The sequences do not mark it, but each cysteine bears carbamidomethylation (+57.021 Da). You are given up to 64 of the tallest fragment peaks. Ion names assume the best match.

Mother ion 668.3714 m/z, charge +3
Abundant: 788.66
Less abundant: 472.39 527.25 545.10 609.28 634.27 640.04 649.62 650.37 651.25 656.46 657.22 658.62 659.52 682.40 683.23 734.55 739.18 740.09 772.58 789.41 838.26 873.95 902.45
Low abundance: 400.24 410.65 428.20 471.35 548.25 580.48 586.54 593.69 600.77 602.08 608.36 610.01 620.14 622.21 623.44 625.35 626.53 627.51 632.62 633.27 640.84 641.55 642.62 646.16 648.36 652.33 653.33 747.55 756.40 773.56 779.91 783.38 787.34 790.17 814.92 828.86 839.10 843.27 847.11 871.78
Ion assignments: 545.10 y9++, 609.28 y10++ +Q, 682.40 y11++ +F, 739.18 y12++ +L, 788.66 y13++ +V, 838.26 y14++ +V, 873.95 y15++ +A, 428.20 b5+, 527.25 b6+ +V, 787.34 b8+ +LF, 580.48 b11++ +QM(ox)P
Top candidate: AGEAVVLFQM(ox)PVSELLKR
Posterior probability: 0.99
Modified residues: oxidation on M10; Formula: C90H151N23O26S; Mass error: +0.1 ppm; Protein match: Beta-mannosidase (Manba, Q8K2I4); Position in protein: 743-760; Order taken from the database: A1-E3, M10-P11, V12-R18

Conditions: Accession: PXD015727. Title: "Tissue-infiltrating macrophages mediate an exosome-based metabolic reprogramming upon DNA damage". Organism(s): Mus musculus. Enzyme: trypsin. Run on LTQ Orbitrap. Fragment m/z values are accurate only to about 0.5.